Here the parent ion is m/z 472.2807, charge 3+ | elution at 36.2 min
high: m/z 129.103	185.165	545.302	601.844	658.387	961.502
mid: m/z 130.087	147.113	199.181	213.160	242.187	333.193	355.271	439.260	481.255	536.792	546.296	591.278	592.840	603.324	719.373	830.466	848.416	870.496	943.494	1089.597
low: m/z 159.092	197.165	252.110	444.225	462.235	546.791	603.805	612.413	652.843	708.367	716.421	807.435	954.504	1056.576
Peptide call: VILKIEKEEWK, probability 0.99
Modifications: none | Molecular formula: C67H111N15O18 | Explained intensity: 86% | Backbone bonds with an ion: 10 of 10 | From protein: Leucine-rich repeat-containing protein 39 (LRRC39, Q96DD0) | Precursor neutral mass: 1413.820 Da | Order not fixed by the main ion series: none
What each peak is: y1 at 147.113, y2 at 333.193, y3 at 462.235, y4 at 591.278, y5 at 719.373, y6 at 848.416, y7 at 961.502, y7++ at 481.255, y8 at 1089.597, y8++ at 545.302, y9++ at 601.844, y10++ at 658.387, y10+++ at 439.260, b2 at 213.160, y1-H2O at 129.103, y1-NH3 at 130.087, y3-H2O at 444.225, y7-H2O at 943.494, y8-NH3++ at 536.792, y9-H2O++ at 592.840, a2 at 185.165, internal LK at 242.187, internal ILK at 355.271, imm W at 159.092

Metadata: This sample is of Homo sapiens origin. Enzyme used for proteolysis: trypsin. Fragmentation type: HCD.